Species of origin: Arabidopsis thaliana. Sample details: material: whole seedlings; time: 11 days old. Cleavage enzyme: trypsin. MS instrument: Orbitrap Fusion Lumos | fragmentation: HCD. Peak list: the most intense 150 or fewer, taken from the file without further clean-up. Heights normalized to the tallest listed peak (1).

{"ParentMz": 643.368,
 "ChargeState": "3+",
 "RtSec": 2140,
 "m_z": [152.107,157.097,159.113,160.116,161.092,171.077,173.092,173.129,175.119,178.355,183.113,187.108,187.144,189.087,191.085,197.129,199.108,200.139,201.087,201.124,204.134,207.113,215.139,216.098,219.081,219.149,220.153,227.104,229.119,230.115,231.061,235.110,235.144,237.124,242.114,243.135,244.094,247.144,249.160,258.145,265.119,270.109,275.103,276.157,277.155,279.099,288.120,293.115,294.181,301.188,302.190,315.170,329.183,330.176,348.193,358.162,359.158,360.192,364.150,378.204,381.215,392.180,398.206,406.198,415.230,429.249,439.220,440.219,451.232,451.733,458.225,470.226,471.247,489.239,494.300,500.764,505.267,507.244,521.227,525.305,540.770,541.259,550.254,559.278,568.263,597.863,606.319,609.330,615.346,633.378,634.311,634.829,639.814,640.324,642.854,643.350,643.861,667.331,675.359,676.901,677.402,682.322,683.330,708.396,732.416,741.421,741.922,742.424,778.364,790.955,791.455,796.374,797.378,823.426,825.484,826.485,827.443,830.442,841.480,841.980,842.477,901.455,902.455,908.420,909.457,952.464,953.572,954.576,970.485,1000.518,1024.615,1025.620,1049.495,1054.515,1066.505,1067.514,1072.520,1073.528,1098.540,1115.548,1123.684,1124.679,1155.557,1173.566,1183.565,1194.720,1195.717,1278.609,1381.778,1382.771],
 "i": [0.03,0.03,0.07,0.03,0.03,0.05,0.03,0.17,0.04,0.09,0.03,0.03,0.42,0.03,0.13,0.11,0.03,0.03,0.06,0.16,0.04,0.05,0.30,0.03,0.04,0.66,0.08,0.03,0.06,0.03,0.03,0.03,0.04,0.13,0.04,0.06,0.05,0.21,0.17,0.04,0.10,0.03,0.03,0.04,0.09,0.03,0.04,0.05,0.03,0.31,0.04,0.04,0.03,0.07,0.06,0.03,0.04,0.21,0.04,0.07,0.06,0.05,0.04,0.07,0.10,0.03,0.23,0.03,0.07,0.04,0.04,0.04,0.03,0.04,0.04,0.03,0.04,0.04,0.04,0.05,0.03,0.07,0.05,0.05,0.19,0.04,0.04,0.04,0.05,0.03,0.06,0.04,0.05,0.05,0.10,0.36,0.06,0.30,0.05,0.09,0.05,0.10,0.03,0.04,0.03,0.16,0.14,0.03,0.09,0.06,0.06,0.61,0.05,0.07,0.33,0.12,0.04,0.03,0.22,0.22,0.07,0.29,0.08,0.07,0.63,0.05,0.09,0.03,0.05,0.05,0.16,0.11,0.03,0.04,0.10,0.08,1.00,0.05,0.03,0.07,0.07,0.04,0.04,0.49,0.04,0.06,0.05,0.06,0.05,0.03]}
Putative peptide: FVTVESAAVAKPITVNPGK
Certainty: 0.99
Elemental formula: C88H146N22O26
Calculated mass: 1927.0779 Da
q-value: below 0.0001
Observed mass: 1927.082 Da
Order not fixed by the main ion series: F1-V2, P12-I13, T14-V15, G18-K19
Fragment ions: {"187.11": "y2-NH3", "204.13": "y2", "219.15": "a2", "220.15": "a2 isotope", "230.12": "SAA internal", "247.14": "b2", "270.11": "ESA-H2O internal", "288.12": "ESA internal", "301.19": "y3", "302.19": "y3 isotope", "329.18": "SAAV internal", "348.19": "b3", "359.16": "ESAA internal", "398.21": "y4-NH3", "415.23": "y4", "429.25": "b4-H2O", "525.31": "PITVN internal", "597.86": "y12++", "615.35": "y6", "633.38": "y13++", "676.90": "y14++", "677.40": "y14++ isotope", "732.42": "y15-H2O++", "741.42": "y15++", "741.92": "y15++ isotope", "742.42": "y15++ 2nd isotope", "790.96": "y16++", "791.46": "y16++ isotope", "825.48": "y8", "826.49": "y8 isotope", "841.48": "y17++", "841.98": "y17++ isotope", "842.48": "y17++ 2nd isotope", "953.57": "y9", "954.58": "y9 isotope", "1024.62": "y10", "1025.62": "y10 isotope", "1123.68": "y11", "1124.68": "y11 isotope", "1194.72": "y12", "1195.72": "y12 isotope"}
Likely also present: ITYLEVEYEK [z=2] - b2 215.14, y2 276.16, b3 378.20, y3 439.22, y4 568.26, y5 667.33, y6 796.37, y7 909.46, y8 1072.52, y9 1173.57